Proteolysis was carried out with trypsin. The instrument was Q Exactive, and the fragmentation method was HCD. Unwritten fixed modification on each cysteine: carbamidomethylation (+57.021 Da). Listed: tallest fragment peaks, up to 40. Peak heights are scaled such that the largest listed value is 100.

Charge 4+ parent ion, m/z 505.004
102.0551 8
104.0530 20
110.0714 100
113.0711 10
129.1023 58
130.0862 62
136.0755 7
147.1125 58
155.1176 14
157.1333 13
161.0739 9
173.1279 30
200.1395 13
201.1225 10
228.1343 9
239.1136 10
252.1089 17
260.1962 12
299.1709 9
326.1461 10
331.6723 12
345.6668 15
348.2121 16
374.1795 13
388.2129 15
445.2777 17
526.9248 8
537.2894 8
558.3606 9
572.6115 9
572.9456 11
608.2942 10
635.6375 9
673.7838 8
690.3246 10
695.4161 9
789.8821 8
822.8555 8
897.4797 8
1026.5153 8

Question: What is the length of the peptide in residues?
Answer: 18 residues.

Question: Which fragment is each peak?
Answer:
immonium H	110.0714
y1-NH3	130.0862
y1-H2O	129.1023
y1	147.1125
a2	173.1279
immonium M	104.0530
y4	445.2777
int. HN	252.1089
y6^2	348.2121
b6^2	345.6668
int. NL-CO	200.1395
b10^3	374.1795
y2	260.1962
y15^3 13C	572.9456
b6	690.3246
int. STH	326.1461
b2	201.1225
int. TH	239.1136
y6	695.4161
int. LNA	299.1709
y15^3	572.6115
y5	558.3606
int. NL	228.1343
y8	897.4797
y9	1026.5153
y14^2	789.8821
y14^3	526.9248
immonium E	102.0551

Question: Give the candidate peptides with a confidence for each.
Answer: {"LSTHHNLGMESDHLNALK": "near certain"}

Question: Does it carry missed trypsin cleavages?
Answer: The peptide contains none.

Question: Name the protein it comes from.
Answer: Transcobalamin-2 (TCO2, C0H8M3), residues 58 to 75.

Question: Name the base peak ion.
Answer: Ion immonium H is the peak at m/z 110.0714: the immonium ion of histidine.